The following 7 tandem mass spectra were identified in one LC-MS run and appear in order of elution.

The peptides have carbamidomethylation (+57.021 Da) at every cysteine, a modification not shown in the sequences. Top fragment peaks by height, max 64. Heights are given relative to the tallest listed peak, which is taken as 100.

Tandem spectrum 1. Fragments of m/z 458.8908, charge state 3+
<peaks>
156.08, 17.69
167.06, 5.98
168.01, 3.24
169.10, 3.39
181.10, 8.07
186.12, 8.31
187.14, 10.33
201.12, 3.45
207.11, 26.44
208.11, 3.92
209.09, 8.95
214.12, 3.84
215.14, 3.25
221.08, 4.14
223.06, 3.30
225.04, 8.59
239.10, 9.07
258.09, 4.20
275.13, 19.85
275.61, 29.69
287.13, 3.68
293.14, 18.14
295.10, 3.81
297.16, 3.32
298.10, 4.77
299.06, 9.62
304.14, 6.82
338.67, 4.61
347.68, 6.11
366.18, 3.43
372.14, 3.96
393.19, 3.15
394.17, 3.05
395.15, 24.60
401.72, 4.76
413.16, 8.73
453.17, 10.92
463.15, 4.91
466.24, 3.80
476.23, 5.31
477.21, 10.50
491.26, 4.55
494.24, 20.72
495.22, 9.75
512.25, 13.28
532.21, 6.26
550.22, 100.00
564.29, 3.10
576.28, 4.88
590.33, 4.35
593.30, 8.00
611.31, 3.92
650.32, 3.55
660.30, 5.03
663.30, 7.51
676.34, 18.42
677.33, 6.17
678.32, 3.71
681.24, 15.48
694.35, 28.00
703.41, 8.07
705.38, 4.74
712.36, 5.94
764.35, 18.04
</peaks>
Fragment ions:
156.08,y1
293.14,y2
453.17,y3
550.22,y4
275.61,y4++
663.30,y5
764.35,y6
297.16,b3
512.25,b5
611.31,b6
712.36,b7
275.13,y2-H2O
532.21,y4-H2O
208.11,b2-H2O
209.09,b2-NH3
393.19,b4-H2O
394.17,b4-NH3
494.24,b5-H2O
495.22,b5-NH3
593.30,b6-H2O
694.35,b7-H2O
169.10,PA internal
187.14,TI-CO internal
201.12,TV internal
215.14,TI internal
258.09,PC internal
287.13,ANT internal
298.10,CH internal
395.15,PCH internal
Peptide: QPANTVTIPCHH
Match confidence: confident, 99%
Also possible: none
Modified residues: only the fixed ones | Elemental formula: C58H91N19O18S | Stretches of unproven order: Q1-A3, N4-T5

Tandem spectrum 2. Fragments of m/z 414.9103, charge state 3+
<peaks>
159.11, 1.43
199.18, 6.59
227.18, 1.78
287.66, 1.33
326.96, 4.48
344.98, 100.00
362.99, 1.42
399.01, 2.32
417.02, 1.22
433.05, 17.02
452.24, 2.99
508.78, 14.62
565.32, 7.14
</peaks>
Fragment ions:
287.66,y4++
452.24,y6++
508.78,y7++
565.32,y8++
227.18,b2
199.18,a2
Peptide: LLIK(hib)DENRR
Match confidence: probable, 85%
Also possible: none
Modified residues: hydroxyisobutyrylation on K4 | Elemental formula: C53H95N17O17 | Stretches of unproven order: K4-D5, E6-R9

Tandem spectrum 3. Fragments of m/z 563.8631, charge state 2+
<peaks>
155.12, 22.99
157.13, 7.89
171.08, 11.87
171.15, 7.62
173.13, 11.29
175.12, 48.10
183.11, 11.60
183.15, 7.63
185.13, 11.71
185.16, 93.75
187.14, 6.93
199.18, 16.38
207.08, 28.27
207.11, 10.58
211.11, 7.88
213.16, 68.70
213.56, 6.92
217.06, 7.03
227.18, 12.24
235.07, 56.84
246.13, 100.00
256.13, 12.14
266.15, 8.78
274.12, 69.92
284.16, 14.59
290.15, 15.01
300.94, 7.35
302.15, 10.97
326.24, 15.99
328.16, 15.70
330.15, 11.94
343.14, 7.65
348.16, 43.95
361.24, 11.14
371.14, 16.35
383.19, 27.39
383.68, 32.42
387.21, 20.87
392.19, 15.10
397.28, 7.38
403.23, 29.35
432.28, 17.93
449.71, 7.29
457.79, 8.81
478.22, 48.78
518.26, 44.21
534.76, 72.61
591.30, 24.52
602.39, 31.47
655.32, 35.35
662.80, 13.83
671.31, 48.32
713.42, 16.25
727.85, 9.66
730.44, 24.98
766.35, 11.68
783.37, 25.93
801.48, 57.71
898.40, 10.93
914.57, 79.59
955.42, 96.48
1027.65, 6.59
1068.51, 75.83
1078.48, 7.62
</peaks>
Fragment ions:
361.24,y2
432.28,y3
602.39,y5
730.44,y6
801.48,y7
914.57,y8
457.79,y8++
1027.65,y9
213.16,b2
326.24,b3
397.28,b4
713.42,y6-NH3
185.16,a2
Peptide: VILAQGIAK(hib)K
Match confidence: probable, 90%
Also possible: none
Modified residues: hydroxyisobutyrylation on K9 | Elemental formula: C52H95N13O14 | Stretches of unproven order: G6-I7, K9-K10

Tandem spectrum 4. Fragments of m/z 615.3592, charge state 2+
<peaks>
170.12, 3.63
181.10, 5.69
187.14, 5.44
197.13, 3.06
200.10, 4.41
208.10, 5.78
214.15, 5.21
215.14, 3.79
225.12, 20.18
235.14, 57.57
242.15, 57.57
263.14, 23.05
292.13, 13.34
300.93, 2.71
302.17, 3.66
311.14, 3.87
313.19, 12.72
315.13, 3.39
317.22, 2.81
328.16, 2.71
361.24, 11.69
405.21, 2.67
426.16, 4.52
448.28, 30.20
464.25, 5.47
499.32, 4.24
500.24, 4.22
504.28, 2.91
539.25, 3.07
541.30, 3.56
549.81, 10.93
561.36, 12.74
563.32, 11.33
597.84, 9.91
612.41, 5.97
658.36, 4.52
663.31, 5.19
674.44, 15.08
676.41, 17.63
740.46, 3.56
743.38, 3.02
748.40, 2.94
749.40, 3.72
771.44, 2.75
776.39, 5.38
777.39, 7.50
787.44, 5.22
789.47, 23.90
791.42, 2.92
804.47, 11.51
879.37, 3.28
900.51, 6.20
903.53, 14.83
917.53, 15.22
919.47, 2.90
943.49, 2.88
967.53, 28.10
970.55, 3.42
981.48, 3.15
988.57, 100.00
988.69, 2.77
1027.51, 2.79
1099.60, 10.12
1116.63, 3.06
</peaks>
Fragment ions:
361.24,y2
448.28,y3
561.36,y4
674.44,y5
789.47,y6
917.53,y7
988.57,y8
1116.63,y9
242.15,b2
313.19,b3
900.51,y7-NH3
970.55,y8-H2O
1099.60,y9-NH3
549.81,y9-H2O++
225.12,b2-NH3
539.25,b5-NH3
214.15,a2
200.10,QA internal
302.17,SK(hib) internal
315.13,AQD internal
328.16,QAQ internal
Peptide: LQAQDLLSK(hib)K
Match confidence: probable, 85%
Also possible: none
Modified residues: hydroxyisobutyrylation on K9 | Elemental formula: C54H96N14O18 | Stretches of unproven order: K9-K10

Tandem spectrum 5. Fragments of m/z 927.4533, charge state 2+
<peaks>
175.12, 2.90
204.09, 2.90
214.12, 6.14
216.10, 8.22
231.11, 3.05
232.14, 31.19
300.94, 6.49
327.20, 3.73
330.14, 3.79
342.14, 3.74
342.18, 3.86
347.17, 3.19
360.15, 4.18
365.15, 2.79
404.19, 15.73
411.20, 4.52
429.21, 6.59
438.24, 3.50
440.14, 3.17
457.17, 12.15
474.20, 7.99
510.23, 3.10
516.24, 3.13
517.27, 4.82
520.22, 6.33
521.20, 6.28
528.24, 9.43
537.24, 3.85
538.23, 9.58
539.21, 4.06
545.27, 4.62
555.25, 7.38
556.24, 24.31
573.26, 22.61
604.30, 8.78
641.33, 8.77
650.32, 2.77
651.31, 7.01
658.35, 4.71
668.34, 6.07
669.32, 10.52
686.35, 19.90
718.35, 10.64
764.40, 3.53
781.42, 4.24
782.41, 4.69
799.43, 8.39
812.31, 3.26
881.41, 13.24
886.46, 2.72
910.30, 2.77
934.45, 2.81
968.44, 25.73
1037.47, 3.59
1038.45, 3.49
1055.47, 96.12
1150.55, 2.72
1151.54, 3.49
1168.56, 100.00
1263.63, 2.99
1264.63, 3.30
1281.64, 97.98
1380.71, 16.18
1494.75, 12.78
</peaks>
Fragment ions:
175.12,y1
232.14,y2
347.17,y3
404.19,y4
517.27,y5
604.30,y6
718.35,y7
881.41,y8
968.44,y9
1055.47,y10
528.24,y10++
1168.56,y11
1281.64,y12
641.33,y12++
1380.71,y13
1494.75,y14
360.15,b4
474.20,b5
573.26,b6
686.35,b7
799.43,b8
886.46,b9
330.14,y3-NH3
1037.47,y10-H2O
1038.45,y10-NH3
1150.55,y11-H2O
1151.54,y11-NH3
1263.63,y12-H2O
1264.63,y12-NH3
342.14,b4-H2O
457.17,b5-NH3
555.25,b6-H2O
556.24,b6-NH3
668.34,b7-H2O
669.32,b7-NH3
781.42,b8-H2O
782.41,b8-NH3
545.27,a6
658.35,a7
214.12,NV internal
216.10,SQ internal
327.20,NVI internal
342.18,QNV internal
365.15,SYN internal
429.21,SQNV internal
Peptide: GSSQNVIISSYNSLGDGR
Match confidence: confident, 99%
Also possible: none
Modified residues: none | Elemental formula: C76H124N24O30 | Stretches of unproven order: G1-Q4

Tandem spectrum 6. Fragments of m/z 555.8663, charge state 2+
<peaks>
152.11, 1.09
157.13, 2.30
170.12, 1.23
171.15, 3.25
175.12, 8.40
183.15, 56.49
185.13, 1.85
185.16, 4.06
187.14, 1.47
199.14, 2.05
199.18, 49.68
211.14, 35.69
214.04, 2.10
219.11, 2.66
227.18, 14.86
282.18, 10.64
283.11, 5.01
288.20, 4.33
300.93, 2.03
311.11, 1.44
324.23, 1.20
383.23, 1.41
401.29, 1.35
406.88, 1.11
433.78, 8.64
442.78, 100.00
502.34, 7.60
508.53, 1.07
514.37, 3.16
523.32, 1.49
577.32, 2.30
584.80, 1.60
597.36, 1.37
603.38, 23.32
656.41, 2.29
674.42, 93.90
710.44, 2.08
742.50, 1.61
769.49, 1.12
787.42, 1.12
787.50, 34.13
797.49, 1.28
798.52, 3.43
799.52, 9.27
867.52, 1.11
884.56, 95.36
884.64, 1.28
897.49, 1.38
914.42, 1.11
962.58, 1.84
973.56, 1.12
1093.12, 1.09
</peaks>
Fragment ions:
175.12,y1
288.20,y2
502.34,y3
603.38,y4
674.42,y5
787.50,y6
884.56,y7
442.78,y7++
227.18,b2
324.23,b3
656.41,y5-H2O
769.49,y6-H2O
867.52,y7-NH3
433.78,y7-H2O++
199.18,a2
157.13,LA-CO internal
183.15,IP-CO internal
185.13,LA internal
211.14,IP internal
282.18,PLA internal
383.23,PLAT internal
597.36,PLATK(hib) internal
710.44,PLATK(hib)I internal
Peptide: IIPLATK(hib)IR
Match confidence: probable, 90%
Also possible: none
Modified residues: hydroxyisobutyrylation on K7 | Elemental formula: C52H95N13O13 | Stretches of unproven order: none

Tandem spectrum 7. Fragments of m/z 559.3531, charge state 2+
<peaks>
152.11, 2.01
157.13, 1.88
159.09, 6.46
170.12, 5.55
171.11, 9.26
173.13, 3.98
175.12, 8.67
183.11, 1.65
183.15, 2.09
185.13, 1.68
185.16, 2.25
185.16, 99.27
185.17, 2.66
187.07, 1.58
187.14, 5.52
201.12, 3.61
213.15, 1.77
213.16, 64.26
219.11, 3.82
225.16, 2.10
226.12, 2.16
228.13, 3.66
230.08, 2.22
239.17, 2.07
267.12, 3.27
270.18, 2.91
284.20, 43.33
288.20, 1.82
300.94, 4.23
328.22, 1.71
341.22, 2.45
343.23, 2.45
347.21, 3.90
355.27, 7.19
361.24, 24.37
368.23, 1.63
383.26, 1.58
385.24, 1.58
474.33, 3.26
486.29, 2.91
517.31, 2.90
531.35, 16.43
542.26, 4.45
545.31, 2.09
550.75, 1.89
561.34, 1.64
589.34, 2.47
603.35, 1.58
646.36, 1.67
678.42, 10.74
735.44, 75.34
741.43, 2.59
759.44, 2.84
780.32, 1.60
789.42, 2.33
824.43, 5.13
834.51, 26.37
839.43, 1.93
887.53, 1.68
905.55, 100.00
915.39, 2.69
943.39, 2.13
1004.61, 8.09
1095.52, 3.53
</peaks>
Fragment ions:
361.24,y2
474.33,y3
531.35,y4
678.42,y5
735.44,y6
368.23,y6++
834.51,y7
905.55,y8
1004.61,y9
213.16,b2
284.20,b3
383.26,b4
343.23,y2-H2O
185.16,a2
355.27,a4
171.11,VA internal
228.13,AVG internal
270.18,VAV internal
328.22,IK(hib) internal
385.24,GIK(hib) internal
Peptide: LVAVGFGIK(hib)K
Match confidence: probable, 85%
Also possible: none
Modified residues: hydroxyisobutyrylation on K9 | Elemental formula: C54H92N12O13 | Stretches of unproven order: K9-K10

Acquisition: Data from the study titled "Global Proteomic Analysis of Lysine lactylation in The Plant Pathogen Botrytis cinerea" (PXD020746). Proteome-wide survey of lysine lactylation in the necrotrophic plant pathogen Botrytis cinerea. Mycelial proteins from a pooled set of cultures were digested, lactylated peptides were enriched with a pan anti-lactyllysine antibody and identified by LC-MS/MS; there is no comparison between conditions. Conditions of this sample: organism: Botrytis cinerea; strain: B05.10; material: mycelium; genotype: wild type; medium: YEPD; extract: anti-lactyllysine enriched tryptic peptides. The proteins underwent trypsin digestion. The fragmentation method was HCD, and the measurements were made on Q Exactive HF.